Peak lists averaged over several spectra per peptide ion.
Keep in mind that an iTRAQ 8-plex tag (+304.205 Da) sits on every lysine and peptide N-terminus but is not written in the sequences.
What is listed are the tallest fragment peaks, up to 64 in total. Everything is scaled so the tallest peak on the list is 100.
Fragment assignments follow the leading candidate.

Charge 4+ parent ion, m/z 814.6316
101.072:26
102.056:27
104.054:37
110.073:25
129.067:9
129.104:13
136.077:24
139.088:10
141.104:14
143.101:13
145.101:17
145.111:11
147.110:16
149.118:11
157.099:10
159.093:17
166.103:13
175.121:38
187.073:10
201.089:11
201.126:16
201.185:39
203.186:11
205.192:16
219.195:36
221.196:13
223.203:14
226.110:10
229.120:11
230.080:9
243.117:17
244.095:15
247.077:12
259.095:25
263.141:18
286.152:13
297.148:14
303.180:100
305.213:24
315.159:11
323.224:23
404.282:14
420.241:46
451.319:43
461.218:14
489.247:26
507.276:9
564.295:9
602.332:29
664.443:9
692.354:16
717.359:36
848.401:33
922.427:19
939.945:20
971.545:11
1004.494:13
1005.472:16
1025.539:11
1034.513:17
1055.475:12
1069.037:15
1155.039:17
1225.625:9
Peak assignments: imm(Q) = 101.072; imm(E) = 102.056; imm(M) = 104.054; y1 = 175.121; y2-NH3 = 286.152; y2 = 303.180; tag ion = 305.213; b1 = 420.241; y4 = 489.247; b2 = 507.276; b3 = 564.295; y5 = 602.332; b4 = 692.354; y6 = 717.359; y7 = 848.401; b14 2+ = 939.945; y9 = 1004.494; b15 2+ = 1005.472; b7 = 1034.513; b18 2+ = 1155.039
Candidate sequences:
#1 DSGQNDLIDEDTRDMLEGVMDIADQR [confident, 99%]
Modified residues: only the fixed ones
Elemental formula: C124[13C]7H215N38[15N]O53S2
Calculated monoisotopic mass: 3254.4974 Da
Backbone bonds with an ion: 15 of 25
Residues the ladder does not order: N5-L7, I8-D14, L16-E17, A23-D24

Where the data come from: This sample is of Escherichia coli origin. Peptides were fragmented with HCD.